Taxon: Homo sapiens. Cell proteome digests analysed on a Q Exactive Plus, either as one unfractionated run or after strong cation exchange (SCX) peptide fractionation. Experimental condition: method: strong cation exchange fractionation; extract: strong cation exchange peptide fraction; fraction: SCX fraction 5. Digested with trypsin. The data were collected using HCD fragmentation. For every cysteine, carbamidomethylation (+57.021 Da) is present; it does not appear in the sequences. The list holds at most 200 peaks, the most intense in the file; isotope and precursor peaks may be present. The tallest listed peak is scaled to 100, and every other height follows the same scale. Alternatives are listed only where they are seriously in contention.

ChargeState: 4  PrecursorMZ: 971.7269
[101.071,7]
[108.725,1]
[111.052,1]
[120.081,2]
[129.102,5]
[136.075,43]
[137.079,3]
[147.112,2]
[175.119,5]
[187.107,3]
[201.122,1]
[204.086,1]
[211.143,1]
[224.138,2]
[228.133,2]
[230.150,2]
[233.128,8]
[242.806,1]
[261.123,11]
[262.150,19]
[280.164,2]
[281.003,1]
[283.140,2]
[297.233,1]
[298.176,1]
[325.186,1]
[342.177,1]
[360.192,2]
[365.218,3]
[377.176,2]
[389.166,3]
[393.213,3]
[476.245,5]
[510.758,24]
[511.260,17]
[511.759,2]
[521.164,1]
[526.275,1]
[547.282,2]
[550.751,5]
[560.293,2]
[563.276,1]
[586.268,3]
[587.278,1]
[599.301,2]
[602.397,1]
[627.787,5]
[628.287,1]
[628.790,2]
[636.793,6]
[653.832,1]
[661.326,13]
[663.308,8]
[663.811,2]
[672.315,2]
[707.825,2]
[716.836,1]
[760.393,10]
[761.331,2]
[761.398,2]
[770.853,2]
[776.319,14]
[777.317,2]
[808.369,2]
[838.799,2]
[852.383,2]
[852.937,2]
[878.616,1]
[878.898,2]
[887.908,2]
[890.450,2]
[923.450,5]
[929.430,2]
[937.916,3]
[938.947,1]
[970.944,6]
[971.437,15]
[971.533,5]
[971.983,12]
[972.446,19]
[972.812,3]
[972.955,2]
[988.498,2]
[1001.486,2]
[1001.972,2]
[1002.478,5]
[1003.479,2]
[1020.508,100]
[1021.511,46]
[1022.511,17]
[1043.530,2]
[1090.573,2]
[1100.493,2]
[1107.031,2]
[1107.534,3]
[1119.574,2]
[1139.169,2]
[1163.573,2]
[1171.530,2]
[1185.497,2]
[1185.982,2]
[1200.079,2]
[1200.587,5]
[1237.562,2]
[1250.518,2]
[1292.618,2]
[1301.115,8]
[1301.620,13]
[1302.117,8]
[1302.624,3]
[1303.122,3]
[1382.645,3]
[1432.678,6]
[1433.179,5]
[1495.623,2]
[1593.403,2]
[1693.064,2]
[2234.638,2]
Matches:
1) TGYHTTDPVQATASQGSATKPISVSDYVPYVNAVDSR selected as M+1, 0.90
PTMs: none | Molecular formula: C168H260N46O60 | Monoisotopic mass: 3881.8708 Da | Source protein: Roquin-2 (RC3H2, Q9HBD1)
Peak labels: 101.071: immonium Q | 136.075: immonium Y | 137.079: immonium Y 13C | 175.119: y1 | 187.107: SV internal | 201.122: IS internal | 211.143: PI internal | 228.133: VQ internal | 230.150: TK internal | 233.128: PY-CO internal | 261.123: PY internal | 262.150: y2 | 280.164: PIS-H2O internal | 298.176: PIS internal | 325.186: PVQ internal | 360.192: YVP internal | 377.176: y3 | 389.166: SVSD internal | 476.245: y4 | 510.758: y9 2+ | 511.260: y9 2+ 13C | 511.759: y9 2+ 13C2 | 547.282: y5 | 550.751: b10 2+ | 560.293: y10 2+ | 586.268: b11 2+ | 599.301: PISVSD internal | 627.787: b12-H2O 2+ | 628.287: b12-H2O 2+ 13C | 628.790: b12-H2O 2+ 13C2 | 636.793: b12 2+ | 661.326: y6 | 663.308: b13-H2O 2+ | 663.811: b13-H2O 2+ 13C | 672.315: b13 2+ | 760.393: y7 | 761.398: y7 13C | 770.853: b15-H2O 2+ | 776.319: b7 | 777.317: b7 13C | 808.369: b16 2+ | 878.898: b18-NH3 2+ | 923.450: y8 | 937.916: b19 2+ | 1001.972: b20 2+ | 1002.478: b20 2+ 13C | 1020.508: y9 | 1021.511: y9 13C | 1022.511: y9 13C2 | 1100.493: b10 | 1107.031: b22 2+ | 1107.534: b22 2+ 13C | 1119.574: y10 | 1171.530: b11 | 1200.079: b24 2+ | 1200.587: b24 2+ 13C | 1292.618: b26-NH3 2+ | 1301.115: b26 2+ | 1301.620: b26 2+ 13C | 1302.117: b26 2+ 13C2 | 1302.624: b26 2+ 13C3 | 1382.645: b27 2+